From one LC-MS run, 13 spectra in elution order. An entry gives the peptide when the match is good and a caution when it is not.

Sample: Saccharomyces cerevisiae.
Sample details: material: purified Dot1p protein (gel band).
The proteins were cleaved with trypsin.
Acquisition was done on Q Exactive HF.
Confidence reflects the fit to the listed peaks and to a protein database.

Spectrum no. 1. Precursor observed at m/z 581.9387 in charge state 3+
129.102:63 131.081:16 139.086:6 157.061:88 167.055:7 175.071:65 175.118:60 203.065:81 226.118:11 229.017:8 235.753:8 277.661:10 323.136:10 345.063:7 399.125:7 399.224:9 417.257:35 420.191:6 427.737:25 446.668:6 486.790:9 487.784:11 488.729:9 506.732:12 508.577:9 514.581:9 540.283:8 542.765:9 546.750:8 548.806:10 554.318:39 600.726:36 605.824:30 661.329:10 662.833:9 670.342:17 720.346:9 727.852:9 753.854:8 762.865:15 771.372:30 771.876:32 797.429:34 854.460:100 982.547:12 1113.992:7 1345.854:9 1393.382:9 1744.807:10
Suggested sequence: SDSDENNKGGSVHNKR, probability 0.99
Formula: C67H110N26O29 | Mass error: +0.6 ppm | Protein: Phospholipid:diacylglycerol acyltransferase (LRO1, P40345) | Location: 14-29
Annotated peaks: a2 (175.071) | y1 (175.118) | b2 (203.065) | y4^2 (277.661) | y7^2 (399.224) | y3 (417.257) | y8^2 (427.737) | y14^3 (514.581) | y10-NH3^2 (540.283) | y10^2 (548.806) | y4 (554.318) | y11^2 (605.824) | y12-H2O^2 (661.329) | y12^2 (670.342) | y13^2 (727.852) | y14-NH3^2 (762.865) | y14^2 (771.372) | y14^2 iso1 (771.876) | y7 (797.429) | y8 (854.460) | y9 (982.547)

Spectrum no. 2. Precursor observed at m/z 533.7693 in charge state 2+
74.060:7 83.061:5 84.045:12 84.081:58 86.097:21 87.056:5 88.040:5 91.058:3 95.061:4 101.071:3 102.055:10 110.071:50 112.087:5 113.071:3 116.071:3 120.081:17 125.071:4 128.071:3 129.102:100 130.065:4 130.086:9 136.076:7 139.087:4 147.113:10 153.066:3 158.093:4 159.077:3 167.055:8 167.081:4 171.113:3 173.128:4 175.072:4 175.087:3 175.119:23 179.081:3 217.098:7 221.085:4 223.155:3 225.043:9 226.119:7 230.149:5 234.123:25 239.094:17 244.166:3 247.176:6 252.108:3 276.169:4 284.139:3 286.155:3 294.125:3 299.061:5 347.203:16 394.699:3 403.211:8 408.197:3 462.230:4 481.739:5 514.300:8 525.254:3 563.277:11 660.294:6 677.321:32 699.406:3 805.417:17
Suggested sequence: NFKNTDATR, probability 0.99
Formula: C44H71N15O16 | Mass error: +3.5 ppm | Protein: Serine/threonine-protein kinase PTK2/STK2 (PTK2, P47116) | Location: 529-537
Annotated peaks: imm T (74.060) | imm K-NH3 (84.081) | a1 (87.056) | imm D (88.040) | imm R-NH3 (112.087) | imm F (120.081) | y1-NH3 (158.093) | y1 (175.119) | a2 (234.123) | y2 (276.169) | y3 (347.203) | y7-NH3^2 (394.699) | y7^2 (403.211) | y4 (462.230) | prec-NH3^2 (525.254) | y5 (563.277) | y6-NH3 (660.294) | y6 (677.321) | y7 (805.417)

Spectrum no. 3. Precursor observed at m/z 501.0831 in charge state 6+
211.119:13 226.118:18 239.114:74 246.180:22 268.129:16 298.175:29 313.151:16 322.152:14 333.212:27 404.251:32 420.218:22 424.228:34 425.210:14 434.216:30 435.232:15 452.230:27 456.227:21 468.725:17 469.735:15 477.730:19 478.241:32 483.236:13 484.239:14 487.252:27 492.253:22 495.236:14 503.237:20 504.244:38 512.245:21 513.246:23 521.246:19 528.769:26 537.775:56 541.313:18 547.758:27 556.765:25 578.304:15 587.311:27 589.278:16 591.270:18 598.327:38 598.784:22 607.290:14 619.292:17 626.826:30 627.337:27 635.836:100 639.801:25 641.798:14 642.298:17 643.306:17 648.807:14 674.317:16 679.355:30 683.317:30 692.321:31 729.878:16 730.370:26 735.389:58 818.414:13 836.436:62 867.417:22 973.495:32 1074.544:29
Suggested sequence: AATSPVTHTHGHSSATTSPVTHTHGHASVK, probability 0.90
Formula: C126H197N43O43 | Mass error: -0.0 ppm | Protein: Protein HBT1 (HBT1, Q07653) | Location: 186-215
Annotated peaks: internal TH-CO (211.119) | b3-H2O (226.118) | internal TH (239.114) | y2 (246.180) | internal PVT (298.175) | b4-H2O (313.151) | y3 (333.212) | y4 (404.251) | y12^3 (424.228) | internal PVTH (435.232) | y9-H2O^2 (478.241) | y9^2 (487.252) | y10-H2O^2 (528.769) | y10^2 (537.775) | y5 (541.313) | y11-H2O^2 (578.304) | y11^2 (587.311) | y6 (598.327) | y12-H2O^2 (626.826) | y12^2 (635.836) | b20^3 (643.306) | y13^2 (679.355) | y14^2 (729.878) | y7 (735.389) | y8-H2O (818.414) | y8 (836.436) | y9 (973.495) | y10 (1074.544)

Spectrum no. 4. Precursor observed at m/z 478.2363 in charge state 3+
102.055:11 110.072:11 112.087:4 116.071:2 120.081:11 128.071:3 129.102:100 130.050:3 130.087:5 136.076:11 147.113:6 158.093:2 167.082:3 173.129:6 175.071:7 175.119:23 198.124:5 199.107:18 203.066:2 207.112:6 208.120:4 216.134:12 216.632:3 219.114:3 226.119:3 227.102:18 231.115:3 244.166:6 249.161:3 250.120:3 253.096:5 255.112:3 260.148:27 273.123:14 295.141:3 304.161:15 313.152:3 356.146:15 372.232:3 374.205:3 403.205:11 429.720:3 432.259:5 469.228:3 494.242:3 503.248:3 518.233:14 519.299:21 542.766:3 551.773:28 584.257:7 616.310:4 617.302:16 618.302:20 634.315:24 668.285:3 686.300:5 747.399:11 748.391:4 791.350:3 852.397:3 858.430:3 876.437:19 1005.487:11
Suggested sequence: DSKPEELDSKER, probability 0.99
Formula: C58H97N17O25 | Mass error: +2.0 ppm | Protein: Heat shock protein 104 (HSP104, P31539) | Location: 408-419
Annotated peaks: imm E (102.055) | imm R-NH3 (112.087) | y1-NH3 (158.093) | a2 (175.071) | y1 (175.119) | b2 (203.066) | y3-NH3^2 (208.120) | y3^2 (216.632) | y4^2 (260.148) | y2 (304.161) | b3-H2O (313.152) | internal PEE (356.146) | y6^2 (374.205) | y7-H2O^2 (429.720) | y3 (432.259) | internal PEEL (469.228) | y8-H2O^2 (494.242) | y8^2 (503.248) | y9-H2O^2 (542.766) | y9^2 (551.773) | internal PEELD (584.257) | y5-H2O (616.310) | y5 (634.315) | b6-H2O (668.285) | b6 (686.300) | y6 (747.399) | y7-H2O (858.430) | y7 (876.437) | y8 (1005.487)

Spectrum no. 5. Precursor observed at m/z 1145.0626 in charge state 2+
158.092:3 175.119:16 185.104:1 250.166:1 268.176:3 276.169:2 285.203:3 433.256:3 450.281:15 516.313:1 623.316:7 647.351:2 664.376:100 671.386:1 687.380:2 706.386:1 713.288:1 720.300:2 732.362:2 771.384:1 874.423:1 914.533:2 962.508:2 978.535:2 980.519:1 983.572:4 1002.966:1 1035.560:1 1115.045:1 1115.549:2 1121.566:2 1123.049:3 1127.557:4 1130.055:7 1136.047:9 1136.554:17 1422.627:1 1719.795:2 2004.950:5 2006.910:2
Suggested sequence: KRPTSPSISGSGSGGNSPSSSAGAR, probability 0.60; or none of these, probability 0.40
Annotated peaks: y1-NH3 (158.092) | y1 (175.119) | b2-NH3 (268.176) | b2 (285.203) | y8 (732.362) | y23^2 (1002.966) | prec-H2O^2 (1136.047) | prec-NH3^2 (1136.554) | y17 (1422.627) | y20 (1719.795) | y23 (2004.950)

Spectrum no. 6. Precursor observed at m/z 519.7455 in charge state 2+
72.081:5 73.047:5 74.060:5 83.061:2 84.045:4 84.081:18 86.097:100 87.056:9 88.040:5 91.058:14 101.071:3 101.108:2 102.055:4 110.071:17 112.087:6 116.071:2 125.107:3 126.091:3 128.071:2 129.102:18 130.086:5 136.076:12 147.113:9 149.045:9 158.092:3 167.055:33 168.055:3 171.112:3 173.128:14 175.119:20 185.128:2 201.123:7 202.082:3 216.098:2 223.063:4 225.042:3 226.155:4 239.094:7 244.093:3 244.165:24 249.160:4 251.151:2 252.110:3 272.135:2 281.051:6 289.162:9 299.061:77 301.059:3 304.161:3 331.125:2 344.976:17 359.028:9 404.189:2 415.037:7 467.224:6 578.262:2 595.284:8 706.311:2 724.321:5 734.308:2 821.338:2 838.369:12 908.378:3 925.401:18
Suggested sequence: ISNEQYER, probability 0.99
Formula: C43H67N13O17 | Mass error: -1.3 ppm | Protein: ATP-dependent 6-phosphofructokinase subunit beta (PFK2, P16862) | Location: 327-334
Annotated peaks: imm E-H2O (84.045) | imm L/I (86.097) | imm N (87.056) | imm Q (101.071) | imm E (102.055) | imm R-NH3 (112.087) | imm Y (136.076) | y1-NH3 (158.092) | a2 (173.128) | y1 (175.119) | b2 (201.123) | y2 (304.161) | internal SNE (331.125) | y3 (467.224) | y4-NH3 (578.262) | y4 (595.284) | y5-H2O (706.311) | y5 (724.321) | y6-NH3 (821.338) | y6 (838.369) | y7-NH3 (908.378) | y7 (925.401)

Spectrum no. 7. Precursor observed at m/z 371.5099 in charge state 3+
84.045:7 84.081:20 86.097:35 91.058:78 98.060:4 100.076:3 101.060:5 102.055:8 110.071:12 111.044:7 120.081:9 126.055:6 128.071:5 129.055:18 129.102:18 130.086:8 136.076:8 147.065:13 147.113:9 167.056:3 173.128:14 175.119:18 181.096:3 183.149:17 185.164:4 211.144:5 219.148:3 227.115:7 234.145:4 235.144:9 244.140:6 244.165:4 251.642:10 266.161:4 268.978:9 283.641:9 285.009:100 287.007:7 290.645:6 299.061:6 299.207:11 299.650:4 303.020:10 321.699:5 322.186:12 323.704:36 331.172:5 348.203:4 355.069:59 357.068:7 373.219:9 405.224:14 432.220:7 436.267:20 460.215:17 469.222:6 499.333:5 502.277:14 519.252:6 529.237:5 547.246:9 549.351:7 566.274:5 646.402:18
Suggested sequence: SRSESPM(+15.99)FR, probability 0.90
Formula: C45H73N15O16S | Mass error: -0.2 ppm | Protein: Uncharacterized protein YGR237C (YGR237C, P50089) | Location: 123-131
Annotated peaks: imm E-H2O (84.045) | imm E (102.055) | imm F (120.081) | y1 (175.119) | b2-NH3 (227.115) | b2 (244.140) | y4-CH4SO^2 (251.642) | y4^2 (283.641) | y2 (322.186) | b3 (331.172) | y3-CH4SO (405.224) | a4 (432.220) | b4 (460.215) | y3 (469.222) | y4-CH4SO (502.277) | a5 (519.252) | b5-H2O (529.237) | b5 (547.246) | y4 (566.274)

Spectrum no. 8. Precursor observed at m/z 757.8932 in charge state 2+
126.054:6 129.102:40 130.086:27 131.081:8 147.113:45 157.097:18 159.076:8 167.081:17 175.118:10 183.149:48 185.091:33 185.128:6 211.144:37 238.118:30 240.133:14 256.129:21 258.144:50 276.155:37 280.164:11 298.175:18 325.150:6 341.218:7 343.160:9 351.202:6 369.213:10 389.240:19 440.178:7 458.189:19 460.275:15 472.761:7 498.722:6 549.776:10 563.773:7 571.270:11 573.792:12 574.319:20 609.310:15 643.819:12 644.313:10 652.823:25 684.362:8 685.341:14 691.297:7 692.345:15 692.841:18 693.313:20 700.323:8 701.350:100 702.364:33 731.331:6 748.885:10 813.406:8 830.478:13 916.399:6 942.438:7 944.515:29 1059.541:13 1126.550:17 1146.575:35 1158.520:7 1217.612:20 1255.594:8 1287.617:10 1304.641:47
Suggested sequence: LPSASDNKQNALEK, probability 0.99
Formula: C63H107N19O24 | Mass error: -1.2 ppm | Protein: Protein SSD1 (SSD1, P24276) | Location: 1186-1199
Annotated peaks: y1-H2O (129.102) | y1-NH3 (130.086) | internal SA-CO (131.081) | y1 (147.113) | internal PS-CO (157.097) | internal SA (159.076) | internal PS-H2O (167.081) | a2 (183.149) | internal PS (185.091) | internal AL (185.128) | b2 (211.144) | internal PSA-H2O (238.118) | internal PSA (256.129) | y2-H2O (258.144) | y2 (276.155) | b3-H2O (280.164) | b3 (298.175) | a4 (341.218) | internal PSAS (343.160) | b4-H2O (351.202) | b4 (369.213) | y3 (389.240) | internal PSASD (458.189) | y4 (460.275) | y8^2 (472.761) | b11^2 (563.773) | b6 (571.270) | y10^2 (573.792) | y5 (574.319) | y11^2 (609.310) | y12-H2O^2 (643.819) | y12-NH3^2 (644.313) | y12^2 (652.823) | y6-H2O (684.362) | y13-H2O^2 (692.345) | y13-NH3^2 (692.841) | y13^2 (701.350) | prec-H2O^2 (748.885) | b8 (813.406) | y7 (830.478) | y8 (944.515) | y9 (1059.541) | b11 (1126.550) | y10 (1146.575) | y11 (1217.612) | y12-NH3 (1287.617) | y12 (1304.641)

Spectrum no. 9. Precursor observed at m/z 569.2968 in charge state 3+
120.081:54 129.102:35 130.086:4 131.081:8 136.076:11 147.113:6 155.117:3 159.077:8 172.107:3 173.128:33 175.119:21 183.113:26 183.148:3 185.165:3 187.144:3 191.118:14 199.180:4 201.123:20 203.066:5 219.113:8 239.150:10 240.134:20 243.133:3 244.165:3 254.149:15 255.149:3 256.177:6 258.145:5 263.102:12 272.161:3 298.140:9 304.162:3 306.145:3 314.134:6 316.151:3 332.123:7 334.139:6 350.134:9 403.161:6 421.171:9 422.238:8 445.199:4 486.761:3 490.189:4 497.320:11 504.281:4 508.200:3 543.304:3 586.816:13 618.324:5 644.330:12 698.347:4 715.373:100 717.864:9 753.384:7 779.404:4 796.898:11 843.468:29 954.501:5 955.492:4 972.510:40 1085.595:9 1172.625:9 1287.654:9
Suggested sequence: ISAFDSIEKPNTVER, probability 0.99
Formula: C74H120N20O26 | Mass error: +0.2 ppm | Protein: Phosphatidylinositol 4,5-bisphosphate 5-phosphatase INP51 (INP51, P40559) | Location: 422-436
Annotated peaks: imm F (120.081) | internal SA-CO (131.081) | internal SA (159.077) | a2 (173.128) | y1 (175.119) | b2-H2O (183.113) | internal AF-CO (191.118) | b2 (201.123) | internal DS (203.066) | internal AF (219.113) | internal EK-H2O (240.134) | internal IE (243.133) | a3 (244.165) | b3-H2O (254.149) | internal EK (258.145) | internal FD (263.102) | b3 (272.161) | internal DSI-H2O (298.140) | y2 (304.162) | internal SAF (306.145) | internal DSI (316.151) | internal FDS-H2O (332.123) | internal AFD (334.139) | internal FDS (350.134) | internal SAFD (421.171) | y7^2 (422.238) | y8^2 (486.761) | y4 (504.281) | y9^2 (543.304) | y10^2 (586.816) | y5 (618.324) | y11^2 (644.330) | y6-NH3 (698.347) | y6 (715.373) | y12^2 (717.864) | y13^2 (753.384) | y14^2 (796.898) | y7 (843.468) | y8-H2O (954.501) | y8-NH3 (955.492) | y8 (972.510) | y9 (1085.595) | y10 (1172.625) | y11 (1287.654)

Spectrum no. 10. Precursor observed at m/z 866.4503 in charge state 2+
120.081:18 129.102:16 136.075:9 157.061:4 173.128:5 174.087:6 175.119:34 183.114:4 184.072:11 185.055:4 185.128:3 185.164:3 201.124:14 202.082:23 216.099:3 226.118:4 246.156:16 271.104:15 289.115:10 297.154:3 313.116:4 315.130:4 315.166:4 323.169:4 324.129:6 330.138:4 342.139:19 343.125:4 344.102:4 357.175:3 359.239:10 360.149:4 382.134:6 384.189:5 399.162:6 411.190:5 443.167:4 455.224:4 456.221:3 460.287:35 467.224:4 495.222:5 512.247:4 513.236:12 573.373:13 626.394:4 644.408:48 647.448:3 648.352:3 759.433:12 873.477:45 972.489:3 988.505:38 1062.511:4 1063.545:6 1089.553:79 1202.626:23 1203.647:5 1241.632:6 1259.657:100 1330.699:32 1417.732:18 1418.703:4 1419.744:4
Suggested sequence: ISNSAGLTDNDAITLAR, probability 0.99
Formula: C71H122N22O28 | Mass error: +3.6 ppm | Protein: Protein ZDS1 (ZDS1, P50111) | Location: 288-304
Annotated peaks: a2 (173.128) | internal SN-CO (174.087) | y1 (175.119) | b2-H2O (183.114) | internal SN-H2O (184.072) | internal AI (185.128) | b2 (201.124) | internal SN (202.082) | internal SAG (216.099) | y2 (246.156) | internal SNS-H2O (271.104) | internal SNS (289.115) | b3-H2O (297.154) | b3 (315.166) | internal NSAG (330.138) | y3 (359.239) | internal SNSA (360.149) | b4-H2O (384.189) | b5-H2O (455.224) | y4 (460.287) | b6-H2O (512.247) | b6-NH3 (513.236) | y5 (573.373) | y6-H2O (626.394) | y6 (644.408) | y7 (759.433) | y8 (873.477) | y9 (988.505) | y10 (1089.553) | y11 (1202.626) | y12 (1259.657) | y13 (1330.699) | y14 (1417.732)

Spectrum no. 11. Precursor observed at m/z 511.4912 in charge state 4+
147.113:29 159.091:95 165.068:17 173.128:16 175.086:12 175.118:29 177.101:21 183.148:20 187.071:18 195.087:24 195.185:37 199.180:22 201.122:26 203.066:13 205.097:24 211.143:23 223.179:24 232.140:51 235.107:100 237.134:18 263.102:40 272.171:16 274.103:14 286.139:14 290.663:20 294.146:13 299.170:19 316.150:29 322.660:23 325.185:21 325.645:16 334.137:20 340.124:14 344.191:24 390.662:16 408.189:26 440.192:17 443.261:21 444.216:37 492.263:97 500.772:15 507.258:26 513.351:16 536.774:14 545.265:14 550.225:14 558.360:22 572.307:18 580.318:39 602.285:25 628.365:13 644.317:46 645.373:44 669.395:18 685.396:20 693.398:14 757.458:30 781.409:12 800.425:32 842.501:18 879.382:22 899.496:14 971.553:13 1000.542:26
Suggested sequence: M(+15.99)QVHSDWASDLIHVNM(+15.99)K, probability 0.85; or none of these, probability 0.15
Formula: C87H135N25O28S2 | Mass error: +0.3 ppm | Protein: DUB-associated factor 1 (DUF1, Q99247) | Location: 75-91
Annotated peaks: y1 (147.113) | imm W (159.091) | y5-CH4SO^2 (290.663) | y2 (294.146) | y5^2 (322.660) | y3-CH4SO (344.191) | y3 (408.189) | y4-CH4SO (443.261) | y4 (507.258) | y9^2 (536.774) | y5-CH4SO (580.318) | y5 (644.317) | y6-CH4SO (693.398)
Likely co-fragmented peptide: FGEVVTVDLKPDGR, charge 3, m/z 511.28; its peaks: y1 (175.118) | b2 (205.097) | y2 (232.140) | b3 (334.137) | y4 (444.216) | y6 (685.396) | y7 (800.425) | y8 (899.496) | y9 (1000.542)

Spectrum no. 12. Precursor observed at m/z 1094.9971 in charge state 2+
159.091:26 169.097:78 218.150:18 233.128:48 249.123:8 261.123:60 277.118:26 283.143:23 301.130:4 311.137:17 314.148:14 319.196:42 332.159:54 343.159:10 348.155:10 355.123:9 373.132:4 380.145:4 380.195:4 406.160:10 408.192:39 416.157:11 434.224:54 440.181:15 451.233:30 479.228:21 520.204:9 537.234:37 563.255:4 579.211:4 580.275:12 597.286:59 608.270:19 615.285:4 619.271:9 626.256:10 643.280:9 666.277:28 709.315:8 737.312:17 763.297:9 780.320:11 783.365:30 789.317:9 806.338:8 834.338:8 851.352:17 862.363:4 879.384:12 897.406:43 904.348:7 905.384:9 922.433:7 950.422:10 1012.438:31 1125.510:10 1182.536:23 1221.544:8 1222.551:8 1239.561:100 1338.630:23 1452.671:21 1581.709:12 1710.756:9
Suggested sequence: APYFEENVGGIDNWYDTAK, probability 0.99
Formula: C100H137N23O33 | Mass error: +2.2 ppm | Protein: Inactive deaminase YJL070C (YJL070C, P40361) | Location: 832-850
Annotated peaks: imm W (159.091) | b2 (169.097) | y2 (218.150) | internal PY-CO (233.128) | internal FE-CO (249.123) | internal PY (261.123) | internal FE (277.118) | internal YF-CO (283.143) | internal NW (301.130) | internal YF (311.137) | b3-H2O (314.148) | y3 (319.196) | b3 (332.159) | internal ENV (343.159) | internal EEN-H2O (355.123) | internal EEN (373.132) | internal YDT (380.145) | internal FEE (406.160) | internal PYF (408.192) | internal DNW (416.157) | y4 (434.224) | internal YFE (440.181) | a4 (451.233) | b4 (479.228) | internal FEEN (520.204) | internal PYFE (537.234) | a5 (580.275) | y5 (597.286) | b5 (608.270) | internal PYFEE (666.277) | a6 (709.315) | b6 (737.312) | internal PYFEEN (780.320) | y6 (783.365) | b7 (851.352) | y7 (897.406) | a8 (922.433) | b8 (950.422) | y8 (1012.438) | y9 (1125.510) | y10 (1182.536) | y11-H2O (1221.544) | y11-H2O iso1 (1222.551) | y11 (1239.561) | y12 (1338.630) | y13 (1452.671) | y14 (1581.709) | y15 (1710.756)

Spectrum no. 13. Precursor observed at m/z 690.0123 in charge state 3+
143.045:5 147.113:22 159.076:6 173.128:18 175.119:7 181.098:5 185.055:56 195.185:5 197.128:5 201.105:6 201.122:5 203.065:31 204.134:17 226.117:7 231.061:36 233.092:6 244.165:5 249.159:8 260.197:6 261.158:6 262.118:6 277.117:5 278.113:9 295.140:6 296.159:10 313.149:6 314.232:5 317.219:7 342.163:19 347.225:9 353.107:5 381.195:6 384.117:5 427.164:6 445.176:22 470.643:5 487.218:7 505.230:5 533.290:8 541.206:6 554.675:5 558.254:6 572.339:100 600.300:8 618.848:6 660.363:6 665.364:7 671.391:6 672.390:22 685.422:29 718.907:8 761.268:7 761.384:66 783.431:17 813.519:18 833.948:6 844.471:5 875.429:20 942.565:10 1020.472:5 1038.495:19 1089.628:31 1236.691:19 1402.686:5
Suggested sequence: DDNGTESLFFEKLPQSIK, probability 0.99
Formula: C92H142N22O32 | Mass error: -0.5 ppm | Protein: GTPase-activating protein BEM2/IPL2 (BEM2, P39960) | Location: 1458-1475
Annotated peaks: y1 (147.113) | internal GT (159.076) | internal SL-CO (173.128) | internal SL (201.122) | a2 (203.065) | internal PQ (226.117) | b2 (231.061) | y2 (260.197) | internal LF (261.158) | internal FE (277.117) | internal PQS-H2O (295.140) | internal PQS (313.149) | y3 (347.225) | b4-H2O (384.117) | y5 (572.339) | y10^2 (618.848) | y6 (685.422) | y12^2 (718.907) | y13^2 (783.431) | y7 (813.519) | y14^2 (833.948) | y8 (942.565) | y9 (1089.628) | y10 (1236.691)